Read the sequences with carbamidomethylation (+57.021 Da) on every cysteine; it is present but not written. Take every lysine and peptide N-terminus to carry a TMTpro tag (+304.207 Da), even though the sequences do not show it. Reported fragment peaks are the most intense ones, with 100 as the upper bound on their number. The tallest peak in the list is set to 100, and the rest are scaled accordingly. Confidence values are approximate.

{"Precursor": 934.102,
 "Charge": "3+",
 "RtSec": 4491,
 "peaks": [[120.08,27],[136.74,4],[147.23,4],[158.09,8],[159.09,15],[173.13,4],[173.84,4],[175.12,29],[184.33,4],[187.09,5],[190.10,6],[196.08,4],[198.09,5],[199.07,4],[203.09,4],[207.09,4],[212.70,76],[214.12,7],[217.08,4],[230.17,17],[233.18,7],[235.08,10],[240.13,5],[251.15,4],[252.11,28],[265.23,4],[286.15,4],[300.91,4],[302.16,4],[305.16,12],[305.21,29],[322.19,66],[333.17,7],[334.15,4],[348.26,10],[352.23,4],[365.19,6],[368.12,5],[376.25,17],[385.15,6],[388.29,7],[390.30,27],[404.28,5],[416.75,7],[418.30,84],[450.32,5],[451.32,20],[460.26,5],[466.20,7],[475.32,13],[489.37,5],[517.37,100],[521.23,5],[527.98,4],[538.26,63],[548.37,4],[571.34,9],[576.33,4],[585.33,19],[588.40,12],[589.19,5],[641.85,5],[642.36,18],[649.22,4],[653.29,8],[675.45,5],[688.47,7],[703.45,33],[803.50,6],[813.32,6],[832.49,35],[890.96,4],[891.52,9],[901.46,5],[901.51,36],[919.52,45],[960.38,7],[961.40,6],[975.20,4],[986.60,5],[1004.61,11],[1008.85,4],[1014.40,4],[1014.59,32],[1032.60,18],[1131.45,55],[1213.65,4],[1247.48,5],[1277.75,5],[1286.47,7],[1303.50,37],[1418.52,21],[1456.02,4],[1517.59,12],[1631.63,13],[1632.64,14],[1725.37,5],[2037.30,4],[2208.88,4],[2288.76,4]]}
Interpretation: IVWESLHNVDGDGNFCDSEFR (prob. 99%)
PTMs: only the fixed ones | Chemical formula: C116[13C]7H179N31[15N]2O40S | Bonds covered: 17 of 20 | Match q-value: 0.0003 | Measured neutral mass: 2799.284 Da | Order taken from the database: G11-D12, G13-N14, S18-E19
Labelled peaks:
mz,ion
175.12,y1
322.19,y2
538.26,y4
653.29,y5
813.32,y6
960.38,y7
1131.45,y9
1303.50,y11
1418.52,y12
1517.59,y13
1631.63,y14
418.30,b1
517.37,b2
703.45,b3
832.49,b4
919.52,b5
1032.60,b6
585.33,b7++
642.36,b8++
158.09,y1-NH3
305.16,y2-NH3
521.23,y4-NH3
1286.47,y11-NH3
901.51,b5-H2O
1014.59,b6-H2O
576.33,b7-H2O++
390.30,a1
489.37,a2
675.45,a3
891.52,a5
1004.61,a6
199.07,internal ES-H2O
214.12,internal NV
217.08,internal ES
251.15,internal LH
252.11,internal HN
286.15,internal VW
365.19,internal LHN
466.20,internal HNVD
120.08,Imm-F
159.09,Imm-W
305.21,tag ion
1632.64,y14 isotope

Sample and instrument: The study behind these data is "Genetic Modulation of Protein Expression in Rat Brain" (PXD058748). Biological source: Rattus norvegicus. The sample: material: whole brain. Digestion: trypsin. The measurements used Orbitrap Fusion as the mass spectrometer and HCD for fragmentation.